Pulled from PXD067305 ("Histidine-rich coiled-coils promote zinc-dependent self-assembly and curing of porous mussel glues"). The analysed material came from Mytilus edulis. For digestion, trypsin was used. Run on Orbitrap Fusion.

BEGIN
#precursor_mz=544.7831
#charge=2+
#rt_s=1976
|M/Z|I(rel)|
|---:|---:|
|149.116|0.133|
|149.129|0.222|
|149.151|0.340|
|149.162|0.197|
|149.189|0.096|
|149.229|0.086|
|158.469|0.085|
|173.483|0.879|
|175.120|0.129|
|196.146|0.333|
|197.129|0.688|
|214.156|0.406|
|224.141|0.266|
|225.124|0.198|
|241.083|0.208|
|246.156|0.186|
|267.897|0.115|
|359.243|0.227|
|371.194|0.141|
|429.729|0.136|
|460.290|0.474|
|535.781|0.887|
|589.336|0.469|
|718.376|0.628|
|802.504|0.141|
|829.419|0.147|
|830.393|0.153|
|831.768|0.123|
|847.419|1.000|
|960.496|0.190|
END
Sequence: QLEEETLAR (confidence 99%)
Mods: none
Cleavages seen: 8 of 8
Protein match: LMNB (MEDL_6454, A0A8S3Q6R0)
Precursor neutral mass: 1087.552 Da
Residues the ladder does not order: none
What each peak is: {"175.120": "y1", "214.156": "a2", "224.141": "b2-H2O", "225.124": "b2-NH3", "246.156": "y2", "359.243": "y3", "371.194": "b3", "460.290": "y4", "535.781": "parent-H2O++", "589.336": "y5", "718.376": "y6", "829.419": "y7-H2O", "830.393": "y7-NH3", "847.419": "y7", "960.496": "y8"}